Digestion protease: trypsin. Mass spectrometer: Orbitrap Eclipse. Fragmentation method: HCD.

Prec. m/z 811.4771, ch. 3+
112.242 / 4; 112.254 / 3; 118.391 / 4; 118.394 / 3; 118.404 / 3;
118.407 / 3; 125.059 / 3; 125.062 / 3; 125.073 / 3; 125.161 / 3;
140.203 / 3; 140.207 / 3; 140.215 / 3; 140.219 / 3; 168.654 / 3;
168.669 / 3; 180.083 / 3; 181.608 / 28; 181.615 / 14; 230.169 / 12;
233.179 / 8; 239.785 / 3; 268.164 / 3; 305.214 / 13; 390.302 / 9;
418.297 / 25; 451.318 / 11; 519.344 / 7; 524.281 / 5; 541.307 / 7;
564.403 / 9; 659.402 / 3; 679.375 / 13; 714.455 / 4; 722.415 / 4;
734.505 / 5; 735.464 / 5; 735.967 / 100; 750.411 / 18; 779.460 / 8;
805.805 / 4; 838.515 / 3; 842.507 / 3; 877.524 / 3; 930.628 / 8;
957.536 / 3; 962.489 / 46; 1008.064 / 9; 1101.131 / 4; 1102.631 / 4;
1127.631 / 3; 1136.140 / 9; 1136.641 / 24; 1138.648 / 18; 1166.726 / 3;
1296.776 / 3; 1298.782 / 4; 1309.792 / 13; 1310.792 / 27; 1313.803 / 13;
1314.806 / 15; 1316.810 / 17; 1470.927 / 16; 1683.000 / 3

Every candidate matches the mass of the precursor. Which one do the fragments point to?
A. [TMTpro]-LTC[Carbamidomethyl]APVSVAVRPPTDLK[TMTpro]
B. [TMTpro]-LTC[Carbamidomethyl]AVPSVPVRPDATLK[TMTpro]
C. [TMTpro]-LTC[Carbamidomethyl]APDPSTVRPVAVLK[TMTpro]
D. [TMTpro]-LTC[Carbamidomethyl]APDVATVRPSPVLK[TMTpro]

Final answer: C, [TMTpro]-LTC[Carbamidomethyl]APDPSTVRPVAVLK[TMTpro].

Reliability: 99%
Fragment annotation: 735.967 y11^2+ | 962.489 b6 | 418.297 b1 | 750.411 b4 | 1470.927 y11 | 305.214 tag ion | 679.375 b3 | 451.318 y1 | 1008.064 y16^2+ | 564.403 y2 | 390.302 a1 | 930.628 y6 | 541.307 internal PSTVR | 519.344 b2 | 734.505 y4 | 722.415 a4 | 805.805 prec-NH3^3+ | 1683.000 y13 | 957.536 y15^2+ | 268.164 internal PVA | 877.524 y14^2+